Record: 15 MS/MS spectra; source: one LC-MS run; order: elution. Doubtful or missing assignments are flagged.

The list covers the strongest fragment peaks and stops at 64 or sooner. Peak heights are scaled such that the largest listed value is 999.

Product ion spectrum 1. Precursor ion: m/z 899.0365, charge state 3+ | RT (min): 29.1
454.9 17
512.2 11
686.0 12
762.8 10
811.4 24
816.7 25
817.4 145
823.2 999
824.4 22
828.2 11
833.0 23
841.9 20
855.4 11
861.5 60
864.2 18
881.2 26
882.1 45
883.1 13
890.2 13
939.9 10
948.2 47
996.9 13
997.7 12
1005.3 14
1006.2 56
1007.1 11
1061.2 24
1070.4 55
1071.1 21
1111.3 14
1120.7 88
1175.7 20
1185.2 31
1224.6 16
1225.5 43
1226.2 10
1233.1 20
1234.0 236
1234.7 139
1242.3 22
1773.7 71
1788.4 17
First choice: NDPETEDVNGTEENENGDTDVHHK
Estimated confidence: highly likely, 90%
Mods: none | Calculated monoisotopic mass: 2694.0914 Da | Error: -1.4 ppm | Protein match: Uncharacterized protein (NPIL_72651, A0A8X6IZR8)
Peaks accounted for: y22+++ 823.2 | y22++ 1234.0 | y20++ 1120.7 | y19++ 1070.4 | y17++ 948.2 | y21++ 1185.2 | y19-H2O++ 1061.2

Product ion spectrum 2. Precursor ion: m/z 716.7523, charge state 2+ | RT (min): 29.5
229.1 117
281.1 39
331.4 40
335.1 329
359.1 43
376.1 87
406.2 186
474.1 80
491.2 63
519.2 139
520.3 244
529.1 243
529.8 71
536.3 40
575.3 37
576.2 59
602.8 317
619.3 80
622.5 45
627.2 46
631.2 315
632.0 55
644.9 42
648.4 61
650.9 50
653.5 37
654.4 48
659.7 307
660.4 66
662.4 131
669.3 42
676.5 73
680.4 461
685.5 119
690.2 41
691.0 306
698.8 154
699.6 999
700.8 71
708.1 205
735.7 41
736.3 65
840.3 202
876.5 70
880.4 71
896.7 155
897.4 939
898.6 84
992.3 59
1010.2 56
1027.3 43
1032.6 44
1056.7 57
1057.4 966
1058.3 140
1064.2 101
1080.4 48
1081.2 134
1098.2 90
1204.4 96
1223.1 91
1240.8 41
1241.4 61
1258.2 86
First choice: NGGFC(cam)GC(cam)C(cam)NAC(cam)R
Estimated confidence: almost certain, 99%
Mods: carbamidomethylation on C5, carbamidomethylation on C7, carbamidomethylation on C8 and carbamidomethylation on C11 | Calculated monoisotopic mass: 1431.4900 Da | Error: +0.0 ppm | Protein match: Uncharacterized protein (NCL1_48740, A0A8X6TC39)
Peaks accounted for: y8 1057.4 | y7 897.4 | y5 680.4 | y2 335.1 | y9++ 602.8 | y10++ 631.2 | y11++ 659.7 | y4 520.3 | y8++ 529.1 | p-H2O++ 708.1 | y6 840.3 | y3 406.2 | y8 isotope 1058.3 | b5-NH3 519.2 | y5-H2O 662.4 | b3 229.1 | y9 1204.4 | b4 376.1 | y7 isotope 898.6 | y7-NH3 880.4 | b7-NH3 736.3 | b11-NH3 1241.4 | b6-NH3 576.2 | b10-H2O 1080.4 | b4-NH3 359.1 | b9 1027.3 | b5 536.3 | b6-H2O 575.3

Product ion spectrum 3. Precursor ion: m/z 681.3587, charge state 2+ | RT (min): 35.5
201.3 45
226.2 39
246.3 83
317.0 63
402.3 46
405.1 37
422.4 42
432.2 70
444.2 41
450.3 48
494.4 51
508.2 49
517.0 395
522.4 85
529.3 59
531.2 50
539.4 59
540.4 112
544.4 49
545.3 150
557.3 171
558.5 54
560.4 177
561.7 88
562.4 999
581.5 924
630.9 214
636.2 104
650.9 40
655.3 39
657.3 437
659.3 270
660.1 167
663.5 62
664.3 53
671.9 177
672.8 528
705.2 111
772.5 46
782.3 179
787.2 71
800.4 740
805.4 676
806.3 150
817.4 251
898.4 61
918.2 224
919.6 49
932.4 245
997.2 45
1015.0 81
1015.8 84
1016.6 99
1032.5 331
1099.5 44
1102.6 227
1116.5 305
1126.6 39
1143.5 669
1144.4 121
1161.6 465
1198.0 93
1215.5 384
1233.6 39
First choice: TVENLKDC(cam)GVVK
Estimated confidence: almost certain, 99%
Mods: carbamidomethylation on C8 | Calculated monoisotopic mass: 1360.7021 Da | Error: +0.6 ppm | Protein match: Pyriform spidroin 1A variant 1 (PySp1A1, A0A8X6UPQ1)
Peaks accounted for: y5 562.4 | y10++ 581.5 | b7 800.4 | y7 805.4 | y10 1161.6 | y9++ 517.0 | b11 1215.5 | y9 1032.5 | b10 1116.5 | y6-H2O 659.3 | a8 932.4 | y11++ 630.9 | b7-H2O 782.3 | b5 557.3 | y7 isotope 806.3 | y5-NH3 545.3 | b5-NH3 540.4 | y2 246.3 | a5 529.3 | a7 772.5 | y4 402.3 | b10-NH3 1099.5 | b4 444.2

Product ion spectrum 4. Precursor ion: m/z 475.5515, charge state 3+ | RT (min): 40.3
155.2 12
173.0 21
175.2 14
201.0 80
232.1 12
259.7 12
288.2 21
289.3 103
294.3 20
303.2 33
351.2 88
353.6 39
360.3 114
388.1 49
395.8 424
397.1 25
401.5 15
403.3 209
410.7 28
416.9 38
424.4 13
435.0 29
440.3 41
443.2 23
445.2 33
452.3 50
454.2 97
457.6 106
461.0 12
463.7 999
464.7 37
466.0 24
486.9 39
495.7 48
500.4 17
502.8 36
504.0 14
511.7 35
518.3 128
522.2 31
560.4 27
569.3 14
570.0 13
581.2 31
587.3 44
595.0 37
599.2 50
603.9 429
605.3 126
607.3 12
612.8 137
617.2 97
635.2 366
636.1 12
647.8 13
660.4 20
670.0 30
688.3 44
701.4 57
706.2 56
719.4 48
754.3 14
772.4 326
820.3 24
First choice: AESFSIANSDGNGR
Estimated confidence: almost certain, 99%
Mods: none | Calculated monoisotopic mass: 1423.6328 Da | Error: -0.1 ppm | Protein match: Uncharacterized protein (NPIL_72661, A0A8X6MMH5)
Peaks accounted for: y12-H2O++ 603.9 | y8++ 395.8 | b6 635.2 | y4 403.3 | y12++ 612.8 | y5 518.3 | y6 605.3 | y7++ 360.3 | b9++ 454.2 | y7-H2O++ 351.2 | b2 201.0 | b7 706.2 | y9++ 452.3 | y7 719.4 | y6-H2O 587.3 | b10++ 511.7 | b5 522.2 | b8++ 410.7 | b8 820.3 | a2 173.0 | b3 288.2 | b6 isotope 636.1

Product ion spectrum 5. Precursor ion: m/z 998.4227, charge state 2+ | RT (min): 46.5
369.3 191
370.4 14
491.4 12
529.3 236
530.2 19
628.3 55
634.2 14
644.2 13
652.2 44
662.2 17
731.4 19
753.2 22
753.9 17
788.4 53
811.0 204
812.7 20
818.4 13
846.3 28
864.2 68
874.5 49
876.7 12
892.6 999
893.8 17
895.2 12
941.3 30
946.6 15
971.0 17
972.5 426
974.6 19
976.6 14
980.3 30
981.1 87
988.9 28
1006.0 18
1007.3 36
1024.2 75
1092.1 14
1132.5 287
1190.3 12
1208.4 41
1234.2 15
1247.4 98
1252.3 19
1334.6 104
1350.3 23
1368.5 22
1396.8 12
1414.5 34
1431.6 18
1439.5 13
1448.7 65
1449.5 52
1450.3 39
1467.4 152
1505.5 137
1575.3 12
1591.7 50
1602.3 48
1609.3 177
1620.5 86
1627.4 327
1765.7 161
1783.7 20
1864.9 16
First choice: unassigned

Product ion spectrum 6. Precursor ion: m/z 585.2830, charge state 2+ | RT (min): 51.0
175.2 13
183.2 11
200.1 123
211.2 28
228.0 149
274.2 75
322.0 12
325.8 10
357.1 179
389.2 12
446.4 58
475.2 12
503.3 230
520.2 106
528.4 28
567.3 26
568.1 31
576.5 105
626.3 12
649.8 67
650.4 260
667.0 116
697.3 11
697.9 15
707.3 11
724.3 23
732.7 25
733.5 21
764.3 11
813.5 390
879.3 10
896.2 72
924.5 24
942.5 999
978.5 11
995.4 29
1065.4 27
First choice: NIEYFGGDVR
Estimated confidence: almost certain, 99%
Mods: none | Calculated monoisotopic mass: 1168.5513 Da | Error: +0.1 ppm | Protein match: Acetylcholinesterase (ACHE1, A0A8X6TLS9)
Peaks accounted for: y8 942.5 | y7 813.5 | y6 650.4 | y5 503.3 | b3 357.1 | b2 228.0 | a2 200.1 | b5 667.0 | b4 520.2 | p-H2O++ 576.5 | y2 274.2 | b8 896.2 | y4 446.4 | b9 995.4 | b2-NH3 211.2 | y9++ 528.4 | y8-H2O 924.5 | b6 724.3 | y1 175.2 | y3 389.2

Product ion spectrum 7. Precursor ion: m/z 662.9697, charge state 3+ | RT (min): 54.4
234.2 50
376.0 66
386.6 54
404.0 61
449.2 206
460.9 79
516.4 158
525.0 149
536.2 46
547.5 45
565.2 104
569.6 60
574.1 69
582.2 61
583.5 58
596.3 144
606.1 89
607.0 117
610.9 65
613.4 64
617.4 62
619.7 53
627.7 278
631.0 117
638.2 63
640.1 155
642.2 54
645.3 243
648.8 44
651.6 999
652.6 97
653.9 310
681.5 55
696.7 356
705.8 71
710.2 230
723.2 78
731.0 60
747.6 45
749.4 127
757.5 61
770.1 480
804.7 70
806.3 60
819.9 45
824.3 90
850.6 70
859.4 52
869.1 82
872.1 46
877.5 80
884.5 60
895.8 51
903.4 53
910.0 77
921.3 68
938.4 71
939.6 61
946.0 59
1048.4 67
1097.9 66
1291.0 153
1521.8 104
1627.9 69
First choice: YPFNNLGNQDNNFSQSK
Estimated confidence: almost certain, 99%
Mods: none | Calculated monoisotopic mass: 1985.8868 Da | Error: +0.3 ppm | Protein match: Tubuliform egg casing silk strands structural domain-containing protein (NPIL_571941, A0A8X6MY14)
Peaks accounted for: b13++ 770.1 | b12++ 696.7 | y6 710.2 | y4 449.2 | b9++ 525.0 | y5 596.3 | b6 749.4 | y7 824.3 | b15++ 877.5 | b8++ 460.9 | b9 1048.4 | y11-H2O++ 610.9 | y11++ 619.7 | y2 234.2

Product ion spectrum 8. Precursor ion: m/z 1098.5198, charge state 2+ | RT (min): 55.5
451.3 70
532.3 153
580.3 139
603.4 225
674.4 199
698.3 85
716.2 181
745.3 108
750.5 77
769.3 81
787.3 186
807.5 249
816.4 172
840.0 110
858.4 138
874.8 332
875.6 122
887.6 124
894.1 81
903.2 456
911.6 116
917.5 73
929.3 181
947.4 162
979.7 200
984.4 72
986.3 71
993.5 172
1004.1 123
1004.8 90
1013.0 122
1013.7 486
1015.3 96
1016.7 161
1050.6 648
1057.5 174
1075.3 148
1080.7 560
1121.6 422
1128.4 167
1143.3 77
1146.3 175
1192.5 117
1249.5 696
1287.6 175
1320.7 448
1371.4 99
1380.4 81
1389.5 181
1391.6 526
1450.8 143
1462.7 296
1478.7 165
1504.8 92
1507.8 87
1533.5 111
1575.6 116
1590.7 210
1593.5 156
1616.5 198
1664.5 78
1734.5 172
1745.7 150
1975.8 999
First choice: YGPGSGSGAAAAGAAGGEGGIEYIR
Estimated confidence: almost certain, 99%
Mods: none | Calculated monoisotopic mass: 2195.0243 Da | Error: +0.3 ppm | Protein match: Major ampullate spidroin 3C variant 1 (MaSp3C1, A0A8X6USJ2)
Peaks accounted for: y23 1975.8 | y13 1249.5 | y10 1050.6 | y15 1391.6 | y14 1320.7 | y11 1121.6 | y16 1462.7 | y7 807.5 | y18 1590.7 | b21 1616.5 | b10-H2O 787.3 | b9-H2O 716.2 | b18 1389.5 | b12-H2O 929.3 | b15 1146.3 | b14-H2O 1057.5 | y9 993.5 | b15-H2O 1128.4 | b12 947.4 | b22 1745.7 | b14 1075.3 | y4 580.3 | b11-H2O 858.4 | y12 1192.5 | y21++ 911.6 | y17 1533.5 | b18-H2O 1371.4 | y6 750.5 | b13-H2O 986.3 | y3 451.3

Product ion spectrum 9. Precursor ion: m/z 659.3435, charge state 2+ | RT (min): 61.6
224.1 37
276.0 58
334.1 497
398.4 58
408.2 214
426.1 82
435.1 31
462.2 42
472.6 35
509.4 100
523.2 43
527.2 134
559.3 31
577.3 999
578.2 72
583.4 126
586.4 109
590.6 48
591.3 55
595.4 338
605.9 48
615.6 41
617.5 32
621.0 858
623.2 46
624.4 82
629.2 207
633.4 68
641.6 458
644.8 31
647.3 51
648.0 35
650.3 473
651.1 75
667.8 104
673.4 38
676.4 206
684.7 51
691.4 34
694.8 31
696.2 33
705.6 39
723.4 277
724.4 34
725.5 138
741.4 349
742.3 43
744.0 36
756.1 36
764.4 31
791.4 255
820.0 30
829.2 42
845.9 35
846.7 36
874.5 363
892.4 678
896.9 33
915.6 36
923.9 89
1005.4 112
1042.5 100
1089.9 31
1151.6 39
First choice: AGPSLTDVPGFTR
Estimated confidence: almost certain, 99%
Mods: none | Calculated monoisotopic mass: 1316.6725 Da | Error: -0.0 ppm | Protein match: Glucose dehydrogenase (Gld, A0A8X6QWJ2)
Peaks accounted for: y5 577.3 | y8 892.4 | p-H2O++ 650.3 | b8 741.4 | y11++ 595.4 | b8-H2O 723.4 | y7 791.4 | b5-H2O 408.2 | y6 676.4 | b6 527.2 | y9 1005.4 | y11-H2O++ 586.4 | b11 1042.5 | b5 426.1 | y5 isotope 578.2 | y2 276.0 | b8 isotope 742.3 | y4-H2O 462.2 | b8-H2O isotope 724.4 | y5-H2O 559.3

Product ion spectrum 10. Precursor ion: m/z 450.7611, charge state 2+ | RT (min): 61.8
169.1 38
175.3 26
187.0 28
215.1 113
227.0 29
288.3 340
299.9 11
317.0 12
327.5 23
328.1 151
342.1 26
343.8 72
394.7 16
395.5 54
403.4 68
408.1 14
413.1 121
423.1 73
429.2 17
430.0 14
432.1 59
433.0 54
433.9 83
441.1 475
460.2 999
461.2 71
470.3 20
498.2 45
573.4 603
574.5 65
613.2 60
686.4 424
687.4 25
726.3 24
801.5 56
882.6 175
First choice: VDLTIPSR
Estimated confidence: more likely than not, 75%
Peaks accounted for: y5 573.4 | y6 686.4 | b3 328.1 | b2 215.1 | y6++ 343.8 | y5 isotope 574.5 | y7 801.5 | y3-NH3 342.1 | y1 175.3 | y6 isotope 687.4 | b4 429.2

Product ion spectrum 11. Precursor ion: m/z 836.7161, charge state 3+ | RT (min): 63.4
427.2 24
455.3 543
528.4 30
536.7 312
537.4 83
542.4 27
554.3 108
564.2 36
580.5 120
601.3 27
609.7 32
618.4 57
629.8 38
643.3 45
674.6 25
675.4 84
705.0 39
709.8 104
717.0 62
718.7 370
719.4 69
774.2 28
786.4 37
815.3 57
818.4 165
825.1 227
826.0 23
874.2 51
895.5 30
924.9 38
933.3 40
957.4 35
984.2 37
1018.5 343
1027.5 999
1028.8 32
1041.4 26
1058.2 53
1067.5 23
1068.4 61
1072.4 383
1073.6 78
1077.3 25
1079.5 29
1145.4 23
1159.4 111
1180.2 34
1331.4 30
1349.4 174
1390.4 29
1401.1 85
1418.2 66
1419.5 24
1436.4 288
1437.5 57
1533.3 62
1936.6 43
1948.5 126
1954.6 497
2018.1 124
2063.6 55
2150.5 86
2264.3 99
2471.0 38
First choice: IGNAADTC(cam)ATTC(cam)LSPC(cam)NFVPNPK
Estimated confidence: almost certain, 99%
Mods: carbamidomethylation on C8, carbamidomethylation on C12 and carbamidomethylation on C16 | Calculated monoisotopic mass: 2507.1243 Da | Error: +0.9 ppm | Protein match: Spider venom protein (NPIL_275751, A0A8X6U5C5)
Peaks accounted for: b19++ 1027.5 | y4 455.3 | b18 1954.6 | y9 1072.4 | b14++ 718.7 | b19-H2O++ 1018.5 | y9++ 536.7 | b14 1436.4 | b13 1349.4 | y14++ 818.4 | y10++ 580.5 | y10 1159.4 | y5 554.3 | b14-H2O++ 709.8 | b13++ 675.4 | y12++ 717.0 | y7 815.3 | b14 isotope 1437.5 | b9 874.2 | b7 643.3 | b18-H2O 1936.6 | y16++ 933.3 | b12-H2O++ 609.7 | b13-H2O 1331.4 | y18++ 1041.4 | y19++ 1077.3 | b5 427.2 | b14-NH3 1419.5

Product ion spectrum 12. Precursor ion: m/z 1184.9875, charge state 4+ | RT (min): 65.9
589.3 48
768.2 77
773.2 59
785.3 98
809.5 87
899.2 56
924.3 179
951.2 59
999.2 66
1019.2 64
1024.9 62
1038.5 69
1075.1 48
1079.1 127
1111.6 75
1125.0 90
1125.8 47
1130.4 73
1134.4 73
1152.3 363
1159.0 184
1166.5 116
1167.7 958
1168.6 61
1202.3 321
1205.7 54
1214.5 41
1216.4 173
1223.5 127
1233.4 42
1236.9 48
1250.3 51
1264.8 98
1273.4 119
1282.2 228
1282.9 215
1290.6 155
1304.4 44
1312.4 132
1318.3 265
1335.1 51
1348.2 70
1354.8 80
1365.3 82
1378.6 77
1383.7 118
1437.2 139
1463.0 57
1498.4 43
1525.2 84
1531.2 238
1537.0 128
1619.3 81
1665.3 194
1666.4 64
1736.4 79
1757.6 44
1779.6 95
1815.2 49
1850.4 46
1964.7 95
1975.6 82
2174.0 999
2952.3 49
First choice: NSINC(cam)PVC(cam)QC(cam)DGPYGM(ox)C(cam)QFVC(cam)PPQNC(cam)QLLANNDPNC(cam)QYK
Estimated confidence: highly likely, 90%
Mods: carbamidomethylation on C5, carbamidomethylation on C8, carbamidomethylation on C10, oxidation on M16, carbamidomethylation on C17, carbamidomethylation on C21, carbamidomethylation on C26 and carbamidomethylation on C36 | Calculated monoisotopic mass: 4735.9198 Da | Error: +0.2 ppm | Protein match: Spider venom protein (NPIL_275751, A0A8X6U5C5)
Peaks accounted for: y18 2174.0 | y19++ 1167.7 | y9 1152.3 | b20++ 1202.3 | b21++ 1282.9 | b14 1665.3 | y19-NH3++ or y19-H2O++ 1159.0 | y7 924.3 | b10-NH3 1216.4 | y21++ 1290.6 | y25++ 1537.0 | y10 1223.5 | b21-H2O++ 1273.4 | b7 785.3 | b33++ 1964.7 | y6 809.5 | y22++ 1354.8 | b7-NH3 768.2 | y9-H2O 1134.4 | b11 1348.2 | y8 1038.5 | b14 isotope 1666.4 | b5 589.3 | b31++ 1850.4 | b29++ 1757.6 | b10 1233.4

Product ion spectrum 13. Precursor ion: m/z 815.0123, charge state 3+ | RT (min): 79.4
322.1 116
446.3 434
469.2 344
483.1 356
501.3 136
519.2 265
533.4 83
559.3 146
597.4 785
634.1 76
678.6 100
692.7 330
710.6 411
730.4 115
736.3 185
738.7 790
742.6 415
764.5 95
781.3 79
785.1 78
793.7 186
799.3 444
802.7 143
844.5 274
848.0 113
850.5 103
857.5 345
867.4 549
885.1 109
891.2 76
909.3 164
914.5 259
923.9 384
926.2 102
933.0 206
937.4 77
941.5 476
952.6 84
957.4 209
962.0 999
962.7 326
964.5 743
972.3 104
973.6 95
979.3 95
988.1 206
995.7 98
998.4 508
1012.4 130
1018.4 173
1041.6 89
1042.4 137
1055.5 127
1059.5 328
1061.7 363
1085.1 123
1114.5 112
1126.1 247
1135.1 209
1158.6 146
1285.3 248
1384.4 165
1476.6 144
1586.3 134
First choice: TNGFMDDQSSSDVSDFLQFM(ox)R
Estimated confidence: almost certain, 99%
Mods: oxidation on M20 | Calculated monoisotopic mass: 2442.0104 Da | Error: +1.9 ppm | Protein match: Uncharacterized protein (NPIL_72661, A0A8X6MMH5)
Peaks accounted for: y4 597.4 | b16++ 867.4 | y5 710.6 | b17++ 923.9 | b19++ 1061.7 | y6 857.5 | y3 469.2 | b13++ 692.7 | y8 1059.5 | b20-H2O++ 1126.1 | b20++ 1135.1 | b18++ 988.1 | b14++ 736.3 | b8 909.3 | y9 1158.6 | y17++ 1012.4 | y2 322.1 | y19++ 1114.5 | y8-H2O 1041.6 | b10-H2O++ or b5-H2O 533.4 | b7 781.3 | b15-H2O++ 785.1 | b12-H2O++ 634.1

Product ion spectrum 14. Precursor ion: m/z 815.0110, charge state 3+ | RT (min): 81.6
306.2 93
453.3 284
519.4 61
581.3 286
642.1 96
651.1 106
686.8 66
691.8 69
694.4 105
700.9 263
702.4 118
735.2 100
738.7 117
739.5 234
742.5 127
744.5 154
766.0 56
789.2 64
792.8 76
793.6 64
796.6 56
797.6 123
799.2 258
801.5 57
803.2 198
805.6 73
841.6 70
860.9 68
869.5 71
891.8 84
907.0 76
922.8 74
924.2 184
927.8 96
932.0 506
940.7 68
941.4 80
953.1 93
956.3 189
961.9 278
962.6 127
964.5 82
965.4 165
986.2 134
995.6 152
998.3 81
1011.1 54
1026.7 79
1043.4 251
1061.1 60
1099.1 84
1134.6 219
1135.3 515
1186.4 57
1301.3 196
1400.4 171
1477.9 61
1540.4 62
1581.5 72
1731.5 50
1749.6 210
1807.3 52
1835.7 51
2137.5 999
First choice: TNGFM(ox)DDQSSSDVSDFLQFMR
Estimated confidence: almost certain, 99%
Mods: oxidation on M5 | Calculated monoisotopic mass: 2442.0104 Da | Error: +0.3 ppm | Protein match: Uncharacterized protein (NPIL_72661, A0A8X6MMH5)
Peaks accounted for: b19 2137.5 | b20++ 1135.3 | b17++ 932.0 | y4 581.3 | y3 453.3 | b13++ 700.9 | y8 1043.4 | b16 1749.6 | b12 1301.3 | y7 956.3 | b13 1400.4 | b14++ 744.5 | b12++ 651.1 | y5 694.4 | b14-H2O++ 735.2 | b12-H2O++ 642.1 | y2 306.2 | b15-H2O++ 792.8 | b17-H2O++ 922.8 | y6 841.6 | b13-H2O++ 691.8 | b11 1186.4 | b16-H2O 1731.5

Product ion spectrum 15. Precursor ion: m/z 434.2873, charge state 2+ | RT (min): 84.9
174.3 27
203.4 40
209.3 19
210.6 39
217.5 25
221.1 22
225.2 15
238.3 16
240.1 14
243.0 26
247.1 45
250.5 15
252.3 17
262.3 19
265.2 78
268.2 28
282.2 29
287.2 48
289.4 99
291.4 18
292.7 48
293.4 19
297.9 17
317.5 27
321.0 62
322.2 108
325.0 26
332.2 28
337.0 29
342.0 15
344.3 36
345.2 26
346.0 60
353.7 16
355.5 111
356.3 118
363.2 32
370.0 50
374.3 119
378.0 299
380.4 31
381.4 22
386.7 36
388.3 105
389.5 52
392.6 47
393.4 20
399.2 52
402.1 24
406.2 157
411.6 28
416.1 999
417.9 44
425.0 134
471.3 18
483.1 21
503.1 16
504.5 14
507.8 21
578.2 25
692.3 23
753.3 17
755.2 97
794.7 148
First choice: no reliable match

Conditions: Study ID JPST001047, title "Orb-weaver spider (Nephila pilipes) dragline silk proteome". Species of origin: Nephila pilipes. The protein sample was treated with trypsin for digestion. The instrument used was LTQ Orbitrap. Fragment masses are of low resolution, good to about 0.5 m/z.